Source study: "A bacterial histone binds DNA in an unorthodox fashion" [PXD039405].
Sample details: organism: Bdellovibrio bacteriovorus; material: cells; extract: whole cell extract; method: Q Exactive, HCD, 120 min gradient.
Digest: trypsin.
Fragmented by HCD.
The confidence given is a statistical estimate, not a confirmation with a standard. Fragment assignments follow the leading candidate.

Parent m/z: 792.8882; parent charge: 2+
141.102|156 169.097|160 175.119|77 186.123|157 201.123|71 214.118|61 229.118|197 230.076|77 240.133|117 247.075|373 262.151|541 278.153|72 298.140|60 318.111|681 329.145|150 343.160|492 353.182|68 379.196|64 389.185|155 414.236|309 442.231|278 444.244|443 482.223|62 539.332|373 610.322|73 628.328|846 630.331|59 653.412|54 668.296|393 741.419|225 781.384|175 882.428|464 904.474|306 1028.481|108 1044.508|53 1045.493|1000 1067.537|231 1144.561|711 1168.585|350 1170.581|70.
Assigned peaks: 444.244 = y4; 628.328 = y6; 741.419 = y7; 904.474 = y8; 1067.537 = y9; 1168.585 = y10; 247.075 = b2; 318.111 = b3; 610.322 = y6-H2O; 298.140 = PAE internal; 353.182 = PSPA internal; 482.223 = PSPAE internal
Suggested sequence: MDAVTYYLPSPAEK
Confidence: confident
Competing matches: n/a
PTMs: none | Chemical formula: C72H109N15O23S | Calculated mass: 1583.7541 Da | Mass error: +4.9 ppm | Explained intensity: 36% | Bond coverage: 8 of 13 | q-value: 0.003 | Observed mass: 1583.762 Da